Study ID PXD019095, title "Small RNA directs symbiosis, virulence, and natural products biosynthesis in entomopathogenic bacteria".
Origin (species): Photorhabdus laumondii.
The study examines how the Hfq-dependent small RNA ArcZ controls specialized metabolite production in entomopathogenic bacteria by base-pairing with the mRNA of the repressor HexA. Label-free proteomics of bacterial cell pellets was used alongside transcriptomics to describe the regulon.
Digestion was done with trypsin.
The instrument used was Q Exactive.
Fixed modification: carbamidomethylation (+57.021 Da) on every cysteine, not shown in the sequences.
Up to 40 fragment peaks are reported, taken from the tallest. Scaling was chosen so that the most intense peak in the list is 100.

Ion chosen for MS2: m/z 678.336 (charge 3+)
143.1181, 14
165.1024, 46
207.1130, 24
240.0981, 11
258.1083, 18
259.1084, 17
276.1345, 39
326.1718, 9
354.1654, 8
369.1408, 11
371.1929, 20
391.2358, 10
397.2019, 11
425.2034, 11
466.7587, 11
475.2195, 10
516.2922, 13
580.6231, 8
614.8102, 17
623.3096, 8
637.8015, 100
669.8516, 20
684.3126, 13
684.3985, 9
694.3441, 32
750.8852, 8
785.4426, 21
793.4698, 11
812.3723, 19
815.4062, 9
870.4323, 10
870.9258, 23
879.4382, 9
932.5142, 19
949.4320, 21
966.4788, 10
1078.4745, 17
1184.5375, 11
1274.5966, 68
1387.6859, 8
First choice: FQQEILPVEHQYMQSR [0.99]
Formula: C90H137N25O27S; Calculated mass: 2031.9836 Da; Explained intensity: 61%; Backbone bonds with an ion: 9 of 15; Protein's organism: Photorhabdus laumondii
Peaks accounted for: y5 at 684.31, y6 +Q at 812.37, y7 +H at 949.43, y7^2 at 475.22, y8 +E at 1078.47, y10 +PV at 1274.60, y10^2 at 637.80, y11 +L at 1387.69, y11^2 at 694.34, y12^2 +I at 750.89, y13^2 +E at 815.41, y14^2 +Q at 879.44, b2 +FQ at 276.13, y14-H2O^2 at 870.43, y14-NH3^2 at 870.93, b2-NH3 at 259.11, internal QE-H2O at 240.10, internal QE at 258.11, internal PVE at 326.17, internal QEI at 371.19